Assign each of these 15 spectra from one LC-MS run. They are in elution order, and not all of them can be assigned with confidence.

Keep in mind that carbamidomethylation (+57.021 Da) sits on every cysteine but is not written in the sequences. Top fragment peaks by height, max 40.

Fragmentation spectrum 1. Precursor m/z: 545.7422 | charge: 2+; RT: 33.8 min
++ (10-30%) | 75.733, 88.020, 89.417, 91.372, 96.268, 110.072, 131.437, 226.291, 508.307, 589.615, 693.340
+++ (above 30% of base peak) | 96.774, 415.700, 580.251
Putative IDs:
* MEHICGTSR: highly likely
Theoretical neutral mass: 1089.4695 Da
Species: Bacillus subtilis
Neutral mass: 1089.470 Da
Explained peaks:
m/z 415.700: y7(2+)
m/z 580.251: y5
m/z 693.340: y6
m/z 110.072: immonium H

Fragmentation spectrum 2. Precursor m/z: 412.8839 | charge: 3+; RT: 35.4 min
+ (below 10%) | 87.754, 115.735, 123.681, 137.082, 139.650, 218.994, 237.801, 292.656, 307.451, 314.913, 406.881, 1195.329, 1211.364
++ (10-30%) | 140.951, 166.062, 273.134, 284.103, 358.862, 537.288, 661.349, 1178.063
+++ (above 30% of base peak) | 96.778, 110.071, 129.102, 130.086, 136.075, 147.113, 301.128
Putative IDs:
* YHFKTEQGVK: highly likely
Theoretical neutral mass: 1235.6299 Da
Species: Bacillus subtilis
Neutral mass: 1235.630 Da
Explained peaks:
m/z 129.102: y1-H2O
m/z 136.075: immonium Y
m/z 130.086: y1-NH3
m/z 301.128: b2
m/z 110.071: immonium H
m/z 147.113: y1
m/z 661.349: y6
m/z 273.134: a2
m/z 537.288: y9(2+)
m/z 406.881: precursor-H2O(3+)

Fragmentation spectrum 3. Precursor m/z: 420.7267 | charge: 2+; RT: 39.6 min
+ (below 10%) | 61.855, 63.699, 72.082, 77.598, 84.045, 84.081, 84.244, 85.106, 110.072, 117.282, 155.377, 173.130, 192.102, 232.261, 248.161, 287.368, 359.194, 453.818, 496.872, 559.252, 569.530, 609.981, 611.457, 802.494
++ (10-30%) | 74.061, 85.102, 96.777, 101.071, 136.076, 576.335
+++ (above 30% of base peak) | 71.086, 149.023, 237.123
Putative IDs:
* TYSIQTK: more likely than not
Neutral mass: 839.439 Da
Explained peaks:
m/z 237.123: a2
m/z 576.335: y5
m/z 74.061: a1
m/z 136.076: immonium Y
m/z 101.071: immonium Q
m/z 248.161: y2
m/z 359.194: y3-NH3
m/z 84.045: immonium Q-NH3
m/z 84.081: immonium K-NH3

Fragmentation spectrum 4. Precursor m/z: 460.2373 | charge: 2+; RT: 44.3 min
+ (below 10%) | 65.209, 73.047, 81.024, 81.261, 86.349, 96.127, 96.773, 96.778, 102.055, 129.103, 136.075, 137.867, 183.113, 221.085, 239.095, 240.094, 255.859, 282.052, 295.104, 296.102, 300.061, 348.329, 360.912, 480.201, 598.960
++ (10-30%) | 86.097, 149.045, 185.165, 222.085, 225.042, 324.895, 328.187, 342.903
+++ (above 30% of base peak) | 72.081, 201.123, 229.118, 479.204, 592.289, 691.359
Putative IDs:
* VEVIGCSR: highly likely
Theoretical neutral mass: 918.4593 Da
Species: Bacillus subtilis
Neutral mass: 918.460 Da
Explained peaks:
m/z 229.118: b2
m/z 72.081: immonium V
m/z 201.123: a2
m/z 479.204: y4
m/z 592.289: y5
m/z 691.359: y6
m/z 328.187: b3
m/z 86.097: immonium L/I
m/z 102.055: immonium E

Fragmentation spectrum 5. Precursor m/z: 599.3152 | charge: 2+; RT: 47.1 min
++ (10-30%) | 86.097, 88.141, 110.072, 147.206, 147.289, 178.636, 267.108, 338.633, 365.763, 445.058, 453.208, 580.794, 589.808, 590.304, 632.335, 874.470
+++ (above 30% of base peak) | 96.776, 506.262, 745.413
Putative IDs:
* SVHELAGTLDR: highly likely
Theoretical neutral mass: 1196.6149 Da
Species: Bacillus subtilis
Neutral mass: 1196.616 Da
Explained peaks:
m/z 745.413: y7
m/z 506.262: y9(2+)
m/z 267.108: HE internal
m/z 110.072: immonium H
m/z 874.470: y8
m/z 632.335: y6
m/z 590.304: precursor-H2O(2+)
m/z 453.208: b4
m/z 86.097: immonium L/I

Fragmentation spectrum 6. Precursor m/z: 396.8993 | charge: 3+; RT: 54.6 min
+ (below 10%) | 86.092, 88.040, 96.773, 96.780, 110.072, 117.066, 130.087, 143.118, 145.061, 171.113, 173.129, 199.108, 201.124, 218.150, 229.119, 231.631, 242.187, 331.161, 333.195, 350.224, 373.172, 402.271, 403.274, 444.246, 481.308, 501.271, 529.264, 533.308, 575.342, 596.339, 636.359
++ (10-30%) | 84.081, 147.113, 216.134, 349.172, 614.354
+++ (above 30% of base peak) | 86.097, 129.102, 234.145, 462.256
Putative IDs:
* IKVADSIIDSK: almost certain
Theoretical neutral mass: 1187.6762 Da
Species: Bacillus subtilis
Neutral mass: 1187.676 Da
Explained peaks:
m/z 86.097: immonium L/I
m/z 234.145: y2
m/z 129.102: y1-H2O
m/z 462.256: y4
m/z 84.081: immonium K-NH3
m/z 349.172: y3
m/z 147.113: y1
m/z 216.134: y2-H2O
m/z 614.354: b6
m/z 171.113: VA internal
m/z 173.129: SI-CO internal
m/z 596.339: b6-H2O
m/z 130.087: y1-NH3
m/z 229.119: ID internal
m/z 143.118: VA-CO internal
m/z 373.172: VADS internal
m/z 242.187: b2
m/z 575.342: y5
m/z 444.246: y4-H2O
m/z 88.040: immonium D
m/z 231.631: y4(2+)
m/z 201.124: SI internal
m/z 331.161: y3-H2O

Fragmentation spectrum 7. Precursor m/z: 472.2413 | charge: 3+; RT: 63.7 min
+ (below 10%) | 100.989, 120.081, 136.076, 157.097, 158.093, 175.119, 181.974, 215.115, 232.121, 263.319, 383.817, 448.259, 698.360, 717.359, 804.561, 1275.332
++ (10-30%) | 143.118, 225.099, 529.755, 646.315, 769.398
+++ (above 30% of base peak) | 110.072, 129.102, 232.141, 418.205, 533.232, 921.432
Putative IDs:
* GVLSHGFALDGEGR: almost certain
Theoretical neutral mass: 1413.7001 Da
Species: Bacillus subtilis
Neutral mass: 1413.702 Da
Explained peaks:
m/z 129.102: a2
m/z 418.205: y4
m/z 533.232: y5
m/z 232.141: y2
m/z 110.072: immonium H
m/z 921.432: y9
m/z 529.755: y10(2+)
m/z 769.398: b8
m/z 225.099: SH internal
m/z 646.315: y6
m/z 717.359: y7
m/z 120.081: immonium F
m/z 175.119: y1
m/z 698.360: b7
m/z 215.115: y2-NH3
m/z 157.097: b2
m/z 158.093: y1-NH3

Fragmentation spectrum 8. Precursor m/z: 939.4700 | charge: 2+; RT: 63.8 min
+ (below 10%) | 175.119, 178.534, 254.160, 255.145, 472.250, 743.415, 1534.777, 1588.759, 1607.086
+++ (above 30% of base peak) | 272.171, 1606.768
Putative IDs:
* FSTVAGELGSADTVRDPR: about even
Neutral mass: 1876.925 Da
Explained peaks:
m/z 272.171: y2
m/z 1606.768: b16
m/z 175.119: y1
m/z 743.415: y6
m/z 254.160: y2-H2O
m/z 255.145: y2-NH3
m/z 472.250: DTVR internal
m/z 1588.759: b16-H2O

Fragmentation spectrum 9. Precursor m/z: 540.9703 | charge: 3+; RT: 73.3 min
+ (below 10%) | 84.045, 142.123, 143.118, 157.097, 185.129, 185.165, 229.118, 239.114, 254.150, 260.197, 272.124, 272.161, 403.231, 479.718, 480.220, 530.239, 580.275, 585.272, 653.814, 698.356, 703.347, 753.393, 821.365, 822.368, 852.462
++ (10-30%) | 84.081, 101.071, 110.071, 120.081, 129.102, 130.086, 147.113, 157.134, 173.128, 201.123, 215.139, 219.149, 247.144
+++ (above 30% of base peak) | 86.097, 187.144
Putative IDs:
* LASLGVDLVNVHAAGGK: highly likely
Theoretical neutral mass: 1619.8995 Da
Species: Bacillus subtilis
Neutral mass: 1619.889 Da
Explained peaks:
m/z 86.097: immonium L/I
m/z 129.102: y1-H2O
m/z 147.113: y1
m/z 157.134: a2
m/z 130.086: y1-NH3
m/z 110.071: immonium H
m/z 84.081: immonium K-NH3
m/z 185.129: b2
m/z 753.393: y8
m/z 254.150: b3-H2O
m/z 272.124: GVD internal
m/z 852.462: y9
m/z 272.161: b3
m/z 403.231: y5

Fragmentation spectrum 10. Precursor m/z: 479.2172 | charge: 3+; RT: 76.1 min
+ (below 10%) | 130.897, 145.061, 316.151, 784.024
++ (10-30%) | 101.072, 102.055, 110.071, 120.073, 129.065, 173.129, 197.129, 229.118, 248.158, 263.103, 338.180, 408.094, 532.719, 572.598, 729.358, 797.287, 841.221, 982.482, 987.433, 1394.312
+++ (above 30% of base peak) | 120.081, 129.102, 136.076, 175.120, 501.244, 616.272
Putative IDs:
* FDSEVEIDYYR: almost certain
Theoretical neutral mass: 1434.6303 Da
Species: Bacillus subtilis
Neutral mass: 1434.630 Da
Explained peaks:
m/z 616.272: y4
m/z 501.244: y3
m/z 120.081: immonium F
m/z 136.076: immonium Y
m/z 175.120: y1
m/z 102.055: immonium E
m/z 229.118: EV internal
m/z 263.103: b2
m/z 729.358: y5
m/z 338.180: y2
m/z 316.151: SEV internal

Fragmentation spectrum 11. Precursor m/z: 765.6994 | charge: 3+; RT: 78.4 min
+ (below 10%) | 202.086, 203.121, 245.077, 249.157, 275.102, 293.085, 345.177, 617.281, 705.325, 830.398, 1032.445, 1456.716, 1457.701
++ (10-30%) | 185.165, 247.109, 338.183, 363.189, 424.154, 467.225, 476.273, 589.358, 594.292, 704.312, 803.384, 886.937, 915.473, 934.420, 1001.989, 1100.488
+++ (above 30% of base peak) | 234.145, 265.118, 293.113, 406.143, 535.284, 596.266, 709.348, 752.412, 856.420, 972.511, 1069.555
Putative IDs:
* EYMVSTKEEEPGYYLLESK: almost certain
Theoretical neutral mass: 2294.0664 Da
Species: Bacillus subtilis
Neutral mass: 2294.076 Da
Explained peaks:
m/z 265.118: a2
m/z 1069.555: y9
m/z 535.284: y9(2+)
m/z 406.143: b3-H2O
m/z 293.113: b2
m/z 752.412: y6
m/z 234.145: y2
m/z 972.511: y8
m/z 476.273: y4
m/z 589.358: y5
m/z 886.937: y15(2+)
m/z 1001.989: y17(2+)
m/z 424.154: b3
m/z 594.292: PGYYL internal
m/z 915.473: y7
m/z 363.189: y3
m/z 275.102: b2-H2O
m/z 345.177: y3-H2O

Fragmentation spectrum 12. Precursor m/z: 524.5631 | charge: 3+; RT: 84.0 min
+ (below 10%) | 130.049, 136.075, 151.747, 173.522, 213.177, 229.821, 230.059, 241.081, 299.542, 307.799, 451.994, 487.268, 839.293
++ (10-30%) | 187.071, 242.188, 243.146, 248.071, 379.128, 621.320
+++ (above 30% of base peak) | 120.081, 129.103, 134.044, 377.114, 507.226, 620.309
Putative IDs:
* CSEFGEELIKNMD: almost certain
Theoretical neutral mass: 1570.6643 Da
Species: Bacillus subtilis
Neutral mass: 1570.667 Da
Explained peaks:
m/z 620.309: y5
m/z 120.081: immonium F
m/z 507.226: y4
m/z 377.114: b3
m/z 134.044: y1
m/z 187.071: GE internal
m/z 248.071: b2
m/z 379.128: y3
m/z 243.146: KN internal
m/z 242.188: IK internal
m/z 487.268: IKNM internal
m/z 839.293: b7
m/z 230.059: b2-H2O

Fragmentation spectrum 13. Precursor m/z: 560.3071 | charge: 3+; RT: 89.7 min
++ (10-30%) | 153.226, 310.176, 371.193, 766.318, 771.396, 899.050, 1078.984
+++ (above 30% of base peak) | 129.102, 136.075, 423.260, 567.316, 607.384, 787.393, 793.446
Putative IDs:
* LPVEQYGVDAAILYK: highly likely
Theoretical neutral mass: 1677.8978 Da
Species: Bacillus subtilis
Neutral mass: 1677.899 Da
Explained peaks:
m/z 136.075: immonium Y
m/z 793.446: y7
m/z 567.316: b5
m/z 129.102: y1-H2O
m/z 787.393: b7
m/z 423.260: y3
m/z 607.384: y5
m/z 310.176: y2
m/z 371.193: DAAI internal

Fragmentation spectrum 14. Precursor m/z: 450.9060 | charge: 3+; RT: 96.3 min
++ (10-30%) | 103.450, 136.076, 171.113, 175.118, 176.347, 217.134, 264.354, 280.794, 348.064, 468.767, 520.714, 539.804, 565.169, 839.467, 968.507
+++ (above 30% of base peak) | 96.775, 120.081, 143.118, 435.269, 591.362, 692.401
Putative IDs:
* GLDEPFTGVFIR: almost certain
Theoretical neutral mass: 1349.6980 Da
Species: Bacillus subtilis
Neutral mass: 1349.696 Da
Explained peaks:
m/z 143.118: a2
m/z 120.081: immonium F
m/z 435.269: y3
m/z 692.401: y6
m/z 591.362: y5
m/z 171.113: b2
m/z 839.467: y7
m/z 468.767: y8(2+)
m/z 175.118: y1

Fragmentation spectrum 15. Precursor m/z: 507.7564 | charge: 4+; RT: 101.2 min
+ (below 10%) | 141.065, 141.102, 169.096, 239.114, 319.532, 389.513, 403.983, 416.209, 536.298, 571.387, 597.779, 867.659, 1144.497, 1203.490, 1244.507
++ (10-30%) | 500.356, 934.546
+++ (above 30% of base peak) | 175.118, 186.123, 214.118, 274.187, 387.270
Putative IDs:
* NVADAEDELHTFDALLVR: highly likely
Theoretical neutral mass: 2026.9960 Da
Species: Bacillus subtilis
Neutral mass: 2026.996 Da
Explained peaks:
m/z 387.270: y3
m/z 186.123: a2
m/z 274.187: y2
m/z 175.118: y1
m/z 214.118: b2
m/z 500.356: y4
m/z 934.546: y8
m/z 571.387: y5
m/z 239.114: HT internal
m/z 536.298: y9(2+)

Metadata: Species listed for the study: Escherichia coli and Bacillus subtilis subsp. subtilis 6051-HGW. For digestion, trypsin was used. These are HCD spectra acquired on Q Exactive Plus.